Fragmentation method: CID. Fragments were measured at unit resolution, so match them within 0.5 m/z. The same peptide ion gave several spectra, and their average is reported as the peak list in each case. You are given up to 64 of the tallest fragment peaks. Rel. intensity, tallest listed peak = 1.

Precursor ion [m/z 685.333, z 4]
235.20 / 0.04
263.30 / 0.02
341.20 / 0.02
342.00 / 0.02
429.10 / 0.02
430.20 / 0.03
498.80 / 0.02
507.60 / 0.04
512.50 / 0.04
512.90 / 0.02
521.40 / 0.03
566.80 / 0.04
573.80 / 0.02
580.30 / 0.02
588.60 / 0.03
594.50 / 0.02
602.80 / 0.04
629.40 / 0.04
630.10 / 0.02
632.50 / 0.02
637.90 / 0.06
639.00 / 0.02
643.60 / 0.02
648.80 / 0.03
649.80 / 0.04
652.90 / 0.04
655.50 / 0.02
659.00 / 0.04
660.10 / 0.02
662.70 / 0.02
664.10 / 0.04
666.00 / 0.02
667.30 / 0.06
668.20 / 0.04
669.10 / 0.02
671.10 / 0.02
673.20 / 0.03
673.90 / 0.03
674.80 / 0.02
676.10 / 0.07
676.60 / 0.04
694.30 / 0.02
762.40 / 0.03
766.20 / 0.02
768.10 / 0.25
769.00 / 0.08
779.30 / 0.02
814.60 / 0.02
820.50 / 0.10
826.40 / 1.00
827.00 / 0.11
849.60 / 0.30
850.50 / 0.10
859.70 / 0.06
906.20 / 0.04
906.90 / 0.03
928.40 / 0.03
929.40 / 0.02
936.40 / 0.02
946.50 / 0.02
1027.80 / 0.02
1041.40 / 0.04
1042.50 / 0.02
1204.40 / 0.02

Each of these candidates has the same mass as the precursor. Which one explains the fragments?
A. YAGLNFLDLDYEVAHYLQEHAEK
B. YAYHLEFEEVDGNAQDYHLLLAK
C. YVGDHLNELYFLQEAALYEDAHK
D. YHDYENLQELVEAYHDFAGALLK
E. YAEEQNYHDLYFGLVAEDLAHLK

Which one? C, YVGDHLNELYFLQEAALYEDAHK.

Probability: 0.99
Peak labels:
762.40 → y6
637.90 → y11++
768.10 → y13++
849.60 → y14++
906.20 → y15++
826.40 → y21+++
1041.40 → b9
521.40 → b9++
602.80 → b10++
676.60 → b11++
235.20 → a2
820.50 → y21-H2O+++ or y21-NH3+++
1042.50 → b9 M+1